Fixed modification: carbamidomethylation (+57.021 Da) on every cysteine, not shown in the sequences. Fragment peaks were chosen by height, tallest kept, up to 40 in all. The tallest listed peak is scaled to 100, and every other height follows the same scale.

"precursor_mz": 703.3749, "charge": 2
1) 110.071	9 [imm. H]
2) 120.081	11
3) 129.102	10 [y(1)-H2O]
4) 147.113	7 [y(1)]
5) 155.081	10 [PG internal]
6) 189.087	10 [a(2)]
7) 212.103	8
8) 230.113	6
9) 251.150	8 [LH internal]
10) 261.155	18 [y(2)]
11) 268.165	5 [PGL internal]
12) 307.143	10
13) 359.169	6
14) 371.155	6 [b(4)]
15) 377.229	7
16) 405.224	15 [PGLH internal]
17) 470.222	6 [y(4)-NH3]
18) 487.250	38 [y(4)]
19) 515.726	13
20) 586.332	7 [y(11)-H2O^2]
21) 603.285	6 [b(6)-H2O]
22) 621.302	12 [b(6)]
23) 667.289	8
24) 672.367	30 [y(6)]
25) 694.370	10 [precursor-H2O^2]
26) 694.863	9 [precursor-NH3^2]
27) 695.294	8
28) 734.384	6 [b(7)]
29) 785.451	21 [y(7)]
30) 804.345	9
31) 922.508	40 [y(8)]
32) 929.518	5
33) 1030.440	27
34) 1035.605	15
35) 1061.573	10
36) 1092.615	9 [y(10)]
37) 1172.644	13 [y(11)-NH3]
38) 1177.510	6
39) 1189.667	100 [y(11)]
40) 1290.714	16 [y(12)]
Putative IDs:
* DTPGLHIGKPENK (confidence 0.99)
Calculated mass: 1404.7361 Da | Share of listed intensity explained: 74% | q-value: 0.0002 | Measured neutral mass: 1404.735 Da

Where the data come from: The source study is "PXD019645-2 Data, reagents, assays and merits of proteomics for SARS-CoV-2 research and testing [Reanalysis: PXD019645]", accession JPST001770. Protease: trypsin. For these measurements the instrument was Orbitrap Fusion Lumos.